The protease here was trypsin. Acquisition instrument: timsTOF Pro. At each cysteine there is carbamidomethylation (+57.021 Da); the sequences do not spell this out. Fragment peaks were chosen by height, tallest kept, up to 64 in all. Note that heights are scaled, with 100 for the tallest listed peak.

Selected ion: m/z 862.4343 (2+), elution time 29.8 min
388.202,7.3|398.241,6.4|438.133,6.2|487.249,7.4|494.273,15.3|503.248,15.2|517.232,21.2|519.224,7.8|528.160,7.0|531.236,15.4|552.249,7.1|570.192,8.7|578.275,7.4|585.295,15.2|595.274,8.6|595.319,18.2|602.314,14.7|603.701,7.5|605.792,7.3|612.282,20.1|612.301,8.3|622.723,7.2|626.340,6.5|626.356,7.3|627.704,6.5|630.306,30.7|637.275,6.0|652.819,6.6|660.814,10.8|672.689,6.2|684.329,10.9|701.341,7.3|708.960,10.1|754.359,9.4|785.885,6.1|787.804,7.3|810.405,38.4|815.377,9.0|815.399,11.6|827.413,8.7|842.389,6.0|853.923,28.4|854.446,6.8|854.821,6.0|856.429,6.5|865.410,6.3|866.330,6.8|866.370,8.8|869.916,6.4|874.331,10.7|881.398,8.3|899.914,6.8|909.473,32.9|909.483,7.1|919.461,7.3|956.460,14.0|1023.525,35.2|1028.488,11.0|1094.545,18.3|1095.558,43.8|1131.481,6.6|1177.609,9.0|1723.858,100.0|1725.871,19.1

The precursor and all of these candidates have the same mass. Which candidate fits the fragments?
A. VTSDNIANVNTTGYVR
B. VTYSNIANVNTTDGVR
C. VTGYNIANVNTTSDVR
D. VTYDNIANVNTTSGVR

A
The counts of b and y ions that match are 11 for A, 0 for B, 2 for C and 0 for D.

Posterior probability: 0.99
Peak assignments: 1723.86 [parent] | 810.41 [y7] | 1023.53 [y9] | 630.31 [b6] | 853.92 [parent-NH3++] | 517.23 [b5] | 1094.55 [y10] | 595.32 [y5] | 494.27 [y4] | 602.31 [a6] | 815.40 [b8] | 1028.49 [b10] | 684.33 [b7-NH3] | 612.30 [b6-H2O] | 701.34 [b7] | 909.48 [y8] | 398.24 [int(IANV)]